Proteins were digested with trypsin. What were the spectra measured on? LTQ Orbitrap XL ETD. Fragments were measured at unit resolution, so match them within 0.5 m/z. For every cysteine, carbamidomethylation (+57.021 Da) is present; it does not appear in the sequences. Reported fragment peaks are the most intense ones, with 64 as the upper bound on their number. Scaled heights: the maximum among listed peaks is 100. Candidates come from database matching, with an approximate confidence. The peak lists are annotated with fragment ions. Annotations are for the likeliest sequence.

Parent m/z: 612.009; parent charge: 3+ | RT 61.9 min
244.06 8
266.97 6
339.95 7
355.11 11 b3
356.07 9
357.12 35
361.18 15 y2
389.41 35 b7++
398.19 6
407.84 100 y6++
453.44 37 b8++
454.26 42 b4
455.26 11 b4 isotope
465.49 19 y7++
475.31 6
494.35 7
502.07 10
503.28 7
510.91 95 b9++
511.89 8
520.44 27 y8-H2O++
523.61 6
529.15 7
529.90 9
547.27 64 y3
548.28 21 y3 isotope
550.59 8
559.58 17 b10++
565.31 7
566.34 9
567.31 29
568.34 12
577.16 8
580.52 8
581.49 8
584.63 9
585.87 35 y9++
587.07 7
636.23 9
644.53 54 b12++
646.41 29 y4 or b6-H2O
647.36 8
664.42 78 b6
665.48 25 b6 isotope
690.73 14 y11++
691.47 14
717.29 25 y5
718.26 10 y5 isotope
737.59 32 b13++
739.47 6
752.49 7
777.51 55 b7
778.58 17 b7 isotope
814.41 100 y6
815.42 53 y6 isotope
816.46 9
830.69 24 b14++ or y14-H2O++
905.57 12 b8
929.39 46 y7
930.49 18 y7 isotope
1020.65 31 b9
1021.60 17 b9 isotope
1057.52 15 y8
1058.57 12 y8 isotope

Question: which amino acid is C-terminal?
Residue: arginine (R).

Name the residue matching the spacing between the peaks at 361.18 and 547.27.
Taking the difference yields 186.09, in agreement with tryptophan (W), residue mass 186.08.

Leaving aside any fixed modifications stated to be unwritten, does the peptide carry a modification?
No, none to report.

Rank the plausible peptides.
RPTVPILQDPAVWWR
Probability: 0.99

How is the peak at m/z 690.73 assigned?
That peak, m/z 690.73, is y11++: the last 11 residues (PILQDPAVWWR), charge 2+.

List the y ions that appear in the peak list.
y2, y3, y5, y6, y7, y8, y9 and y11.

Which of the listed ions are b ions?
b3, b4, b6, b7, b8, b9, b10, b12 and b13.